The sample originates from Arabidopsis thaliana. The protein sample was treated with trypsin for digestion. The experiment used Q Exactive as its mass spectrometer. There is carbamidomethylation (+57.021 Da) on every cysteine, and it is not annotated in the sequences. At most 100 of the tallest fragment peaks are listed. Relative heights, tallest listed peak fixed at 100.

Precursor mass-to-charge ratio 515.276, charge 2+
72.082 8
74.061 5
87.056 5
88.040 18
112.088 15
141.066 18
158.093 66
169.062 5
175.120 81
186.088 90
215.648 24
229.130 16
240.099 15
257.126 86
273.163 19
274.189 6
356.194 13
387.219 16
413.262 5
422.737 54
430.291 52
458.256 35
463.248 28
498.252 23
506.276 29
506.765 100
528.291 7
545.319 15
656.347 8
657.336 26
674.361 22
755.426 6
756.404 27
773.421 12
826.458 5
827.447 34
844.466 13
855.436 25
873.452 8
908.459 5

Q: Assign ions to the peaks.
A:
| m/z | ion |
|---|---|
| 175.120 | y1+ |
| 430.291 | y3+ |
| 545.319 | y4+ |
| 273.163 | y4++ |
| 674.361 | y5+ |
| 387.219 | y6++ |
| 844.466 | y7+ |
| 422.737 | y7++ |
| 458.256 | y8++ |
| 186.088 | b2+ |
| 257.126 | b3+ |
| 356.194 | b4+ |
| 855.436 | b8+ |
| 413.262 | y3-NH3+ |
| 528.291 | y4-NH3+ |
| 656.347 | y5-H2O+ |
| 657.336 | y5-NH3+ |
| 755.426 | y6-H2O+ |
| 756.404 | y6-NH3+ |
| 826.458 | y7-H2O+ |
| 827.447 | y7-NH3+ |
| 169.062 | b2-NH3+ |
| 240.099 | b3-NH3+ |
| 87.056 | a1+ |
| 158.093 | a2+ |
| 229.130 | a3+ |
| 506.276 | p-H2O++ |
| 506.765 | p-NH3++ |
| 72.082 | imm. V |
| 88.040 | imm. D |
| 112.088 | imm. R-NH3 |

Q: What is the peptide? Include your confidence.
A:
#1 NAAVEDVRR (98%)

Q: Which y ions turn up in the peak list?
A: y1, y3, y4, y5, y6, y7 and y8.